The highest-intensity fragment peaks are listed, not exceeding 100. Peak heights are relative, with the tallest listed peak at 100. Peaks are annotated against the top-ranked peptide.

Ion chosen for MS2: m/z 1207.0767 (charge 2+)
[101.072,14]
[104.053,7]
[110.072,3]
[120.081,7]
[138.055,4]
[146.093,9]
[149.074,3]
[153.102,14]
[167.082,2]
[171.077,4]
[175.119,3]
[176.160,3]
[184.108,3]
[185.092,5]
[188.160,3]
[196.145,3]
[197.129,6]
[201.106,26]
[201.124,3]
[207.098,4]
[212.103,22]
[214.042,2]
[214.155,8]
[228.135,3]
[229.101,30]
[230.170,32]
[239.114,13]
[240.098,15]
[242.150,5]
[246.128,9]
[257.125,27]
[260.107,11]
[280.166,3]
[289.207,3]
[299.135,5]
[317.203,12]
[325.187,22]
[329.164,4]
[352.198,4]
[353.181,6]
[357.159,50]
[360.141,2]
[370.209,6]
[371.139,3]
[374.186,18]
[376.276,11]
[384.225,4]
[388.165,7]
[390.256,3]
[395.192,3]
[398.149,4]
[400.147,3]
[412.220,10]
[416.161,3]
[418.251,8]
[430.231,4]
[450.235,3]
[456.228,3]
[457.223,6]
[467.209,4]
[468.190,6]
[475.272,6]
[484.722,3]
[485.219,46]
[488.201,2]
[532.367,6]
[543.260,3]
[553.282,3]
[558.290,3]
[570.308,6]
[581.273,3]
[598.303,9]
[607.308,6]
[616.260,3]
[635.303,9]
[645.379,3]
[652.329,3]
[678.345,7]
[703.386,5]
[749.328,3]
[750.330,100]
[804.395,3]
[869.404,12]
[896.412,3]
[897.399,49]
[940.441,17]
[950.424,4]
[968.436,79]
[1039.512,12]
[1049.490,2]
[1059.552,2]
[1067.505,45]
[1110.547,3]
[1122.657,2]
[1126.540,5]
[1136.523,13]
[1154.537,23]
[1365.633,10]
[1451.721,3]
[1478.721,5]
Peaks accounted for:
mz,ion
750.33,b5
968.44,b7
357.16,internal PMQ
897.40,b6
485.22,internal PMQQ
1067.51,b8
230.17,whole tag
1154.54,b9
325.19,internal PNL
940.44,a7
101.07,imm(Q)
1136.52,b9-H2O
317.20,b1
869.40,a6
1039.51,a8
412.22,internal SPNL
1365.63,b11
598.30,internal PMQQI
635.30,b4
418.25,b2
388.17,internal MQQ
120.08,imm(F)
104.05,imm(M)
607.31,a4
370.21,internal QQI
475.27,b3
299.14,internal SPN
1126.54,a9
1478.72,b12
207.10,y2
950.42,b7-H2O
430.23,y4-H2O
390.26,a2
558.29,y5-H2O
456.23,internal PNLM
289.21,a1
553.28,internal PNLMP
804.40,y7
488.20,internal MPMQ
1049.49,b8-H2O
360.14,internal MPM
Proposed sequence: (tmt)-STGC(cam)DFAVSPNLMPMQQIST - 0.99
Mods: a TMT 6/10/11-plex tag on the N-terminus and carbamidomethylation on C4 | Theoretical neutral mass: 2412.1326 Da | Explained intensity: 64% | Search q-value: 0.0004 | Protein match: Succinyl-CoA:3-ketoacid coenzyme A transferase 1, mitochondrial (Oxct1, Q9D0K2) | Position in protein: 501-520 | Protein's organism: Mus musculus | Neutral mass: 2412.139 Da

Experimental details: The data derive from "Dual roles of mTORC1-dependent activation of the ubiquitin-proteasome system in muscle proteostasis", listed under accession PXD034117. Material from Mus musculus was analysed. Experimental condition: material: skeletal muscle. Enzymatic digestion was performed using trypsin. These spectra were measured on Q Exactive HF.